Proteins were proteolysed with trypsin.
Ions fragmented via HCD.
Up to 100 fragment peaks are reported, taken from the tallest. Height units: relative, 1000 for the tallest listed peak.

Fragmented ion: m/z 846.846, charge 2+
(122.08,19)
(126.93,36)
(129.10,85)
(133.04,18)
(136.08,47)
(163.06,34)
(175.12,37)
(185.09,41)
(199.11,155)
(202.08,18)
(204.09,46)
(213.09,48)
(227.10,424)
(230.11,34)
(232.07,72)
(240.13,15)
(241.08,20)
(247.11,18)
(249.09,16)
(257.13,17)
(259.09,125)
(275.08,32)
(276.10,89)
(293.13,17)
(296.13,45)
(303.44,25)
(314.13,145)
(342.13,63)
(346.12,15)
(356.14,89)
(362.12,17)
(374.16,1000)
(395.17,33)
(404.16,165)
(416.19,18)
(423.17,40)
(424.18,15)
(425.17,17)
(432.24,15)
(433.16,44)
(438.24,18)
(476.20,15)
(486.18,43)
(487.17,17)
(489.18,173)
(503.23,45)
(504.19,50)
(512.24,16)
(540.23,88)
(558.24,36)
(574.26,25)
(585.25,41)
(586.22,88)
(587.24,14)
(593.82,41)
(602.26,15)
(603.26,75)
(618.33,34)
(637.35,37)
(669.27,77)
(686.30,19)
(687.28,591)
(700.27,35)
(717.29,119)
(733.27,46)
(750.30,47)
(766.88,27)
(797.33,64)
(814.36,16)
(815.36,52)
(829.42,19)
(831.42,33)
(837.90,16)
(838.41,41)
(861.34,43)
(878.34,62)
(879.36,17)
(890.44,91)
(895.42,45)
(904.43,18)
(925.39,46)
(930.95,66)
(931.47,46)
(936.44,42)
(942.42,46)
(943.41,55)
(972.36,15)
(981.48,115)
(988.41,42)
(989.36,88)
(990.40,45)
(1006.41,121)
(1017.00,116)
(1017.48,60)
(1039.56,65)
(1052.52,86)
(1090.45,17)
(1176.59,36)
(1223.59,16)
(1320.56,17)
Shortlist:
* AC(+57.02)NSAVM(+15.99)QQPTDPEE - high, 99%
PTMs: carbamidomethylation on C2 and oxidation on M7 | Chemical formula: C66H105N19O29S2 | Calculated monoisotopic mass: 1691.6767 Da | Backbone bonds with an ion: 10 of 14 | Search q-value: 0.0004 | Residues the ladder does not order: A1-C2, P10-T11, P13-E15
Assignments:
m/z 374.16: y3
m/z 489.18: y4
m/z 687.28: y6
m/z 943.41: y8
m/z 1090.45: y9
m/z 232.07: b2
m/z 346.12: b3
m/z 433.16: b4
m/z 504.19: b5
m/z 603.26: b6
m/z 750.30: b7
m/z 878.34: b8
m/z 1006.41: b9
m/z 259.09: y2-H2O
m/z 356.14: y3-H2O
m/z 669.27: y6-H2O
m/z 797.33: y7-H2O
m/z 925.39: y8-H2O
m/z 486.18: b5-H2O
m/z 487.17: b5-NH3
m/z 585.25: b6-H2O
m/z 586.22: b6-NH3
m/z 733.27: b7-NH3
m/z 861.34: b8-NH3
m/z 988.41: b9-H2O
m/z 989.36: b9-NH3
m/z 476.20: a5
m/z 185.09: internal DP-CO
m/z 199.11: internal PT
m/z 202.08: internal NS
m/z 213.09: internal DP
m/z 227.10: internal PE
m/z 247.11: internal VM(+15.99)
m/z 257.13: internal QQ
m/z 275.08: internal C(+57.02)N
m/z 276.10: internal M(+15.99)Q
m/z 296.13: internal PTD-H2O
m/z 314.13: internal PTD
m/z 342.13: internal DPE
m/z 362.12: internal C(+57.02)NS
m/z 404.16: internal M(+15.99)QQ
m/z 503.23: internal VM(+15.99)QQ
m/z 540.23: internal PTDPE
m/z 133.04: Imm-C(cam)